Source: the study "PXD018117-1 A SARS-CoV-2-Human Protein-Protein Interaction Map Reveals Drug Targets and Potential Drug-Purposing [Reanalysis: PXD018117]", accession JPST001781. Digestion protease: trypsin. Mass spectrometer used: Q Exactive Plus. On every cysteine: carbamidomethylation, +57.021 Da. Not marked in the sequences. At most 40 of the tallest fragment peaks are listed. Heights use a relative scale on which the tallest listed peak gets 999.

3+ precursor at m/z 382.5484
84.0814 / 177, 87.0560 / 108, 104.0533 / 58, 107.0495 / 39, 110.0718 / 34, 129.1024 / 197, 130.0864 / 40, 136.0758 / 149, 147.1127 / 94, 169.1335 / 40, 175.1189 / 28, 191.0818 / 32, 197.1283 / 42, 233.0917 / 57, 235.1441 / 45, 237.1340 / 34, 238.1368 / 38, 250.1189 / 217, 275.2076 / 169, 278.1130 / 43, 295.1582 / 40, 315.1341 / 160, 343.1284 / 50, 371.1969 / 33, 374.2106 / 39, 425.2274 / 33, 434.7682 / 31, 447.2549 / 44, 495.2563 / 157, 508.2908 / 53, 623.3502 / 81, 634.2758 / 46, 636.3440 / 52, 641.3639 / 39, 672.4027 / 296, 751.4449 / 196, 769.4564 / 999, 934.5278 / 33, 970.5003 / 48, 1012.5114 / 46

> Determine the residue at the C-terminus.
Lysine, written K.

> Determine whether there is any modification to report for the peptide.
No, none.

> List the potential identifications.
NYVPPKGDKK, probability 99%

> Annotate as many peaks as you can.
{"y1": 147.1127, "y2": 275.2076, "y4": 447.2549, "y6": 672.4027, "y7": 769.4564, "y8²⁺": 434.7682, "b2": 278.1130, "y1-H2O": 129.1024, "y1-NH3": 130.0864, "y7-H2O": 751.4449, "a1": 87.0560, "a2": 250.1189, "internal VP-CO": 169.1335, "internal VP": 197.1283, "internal PPKGD": 495.2563, "internal PPKGDK": 623.3502, "imm. K-NH3": 84.0814, "imm. Y": 136.0758}

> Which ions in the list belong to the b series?
b2.